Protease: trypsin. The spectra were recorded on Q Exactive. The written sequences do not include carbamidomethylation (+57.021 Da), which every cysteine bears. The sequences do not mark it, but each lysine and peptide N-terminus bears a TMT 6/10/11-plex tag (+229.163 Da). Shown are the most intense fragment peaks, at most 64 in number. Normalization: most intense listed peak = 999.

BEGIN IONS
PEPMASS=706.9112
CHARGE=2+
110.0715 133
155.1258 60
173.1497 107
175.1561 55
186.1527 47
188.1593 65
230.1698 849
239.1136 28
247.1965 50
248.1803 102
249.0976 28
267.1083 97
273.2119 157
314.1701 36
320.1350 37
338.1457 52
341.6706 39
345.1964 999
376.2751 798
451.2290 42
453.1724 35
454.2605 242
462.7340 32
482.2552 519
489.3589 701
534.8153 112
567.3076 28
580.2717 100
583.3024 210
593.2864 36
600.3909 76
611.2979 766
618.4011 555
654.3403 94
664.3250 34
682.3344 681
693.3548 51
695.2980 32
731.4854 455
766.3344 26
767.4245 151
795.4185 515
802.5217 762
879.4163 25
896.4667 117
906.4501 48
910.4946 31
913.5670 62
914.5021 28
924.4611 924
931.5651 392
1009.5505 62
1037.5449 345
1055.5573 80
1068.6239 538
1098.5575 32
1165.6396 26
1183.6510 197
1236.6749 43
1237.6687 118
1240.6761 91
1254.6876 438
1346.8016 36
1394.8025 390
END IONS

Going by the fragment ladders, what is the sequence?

The neutral mass of the precursor (m/z 706.9112, 2+) is 1411.808 Da.

Reading the y ions from the C-terminus, with water plus a proton (19.018) as the start:
y1 376.2751: +357.2573 = K(+229.16)
y2 489.3589: +113.0838 = L/I
y3 618.4011: +129.0422 = E
y4 731.4854: +113.0843 = L/I
y5 802.5217: +71.0363 = A
y6 931.5651: +129.0434 = E
y7 1068.6239: +137.0588 = H
End of the y ladder to MH+: 344.19 = D with the terminal +229.16

From a start of one proton (1.007), the b ions read from the N-terminal end:
b1 345.1964: +344.1891 = D with the terminal +229.16
b2 482.2552: +137.0588 = H
b3 611.2979: +129.0427 = E
b4 682.3344: +71.0365 = A
b5 795.4185: +113.0841 = L/I
b6 924.4611: +129.0426 = E
b7 1037.5449: +113.0838 = L/I
From the final b ion to the full peptide (MH+, water subtracted): 357.26 = K(+229.16)

It matches DHEALEIK, which is 1411.808 Da by calculation. The mass differences alone cannot distinguish L from I.

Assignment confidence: 99%
Peaks accounted for:
b1	345.1964
b6	924.4611
whole tag	230.1698
y1	376.2751
b3	611.2979
y5	802.5217
y2	489.3589
b4	682.3344
y3	618.4011
y7	1068.6239
b2	482.2552
b5	795.4185
y4	731.4854
y6	931.5651
b7	1037.5449
a2	454.2605
a3	583.3024
a5	767.4245
imm. H	110.0715
a6	896.4667
y7^2+	534.8153
internal HE	267.1083
a4	654.3403
y3-H2O	600.3909
a7	1009.5505
internal HEA	338.1457
b6-H2O	906.4501
internal HEAL	451.2290
b4^2+	341.6706
internal HEA-H2O	320.1350
b3-H2O	593.2864
internal EAL	314.1701
b4-H2O	664.3250
b6^2+	462.7340
internal HE-H2O	249.0976
internal HE-CO	239.1136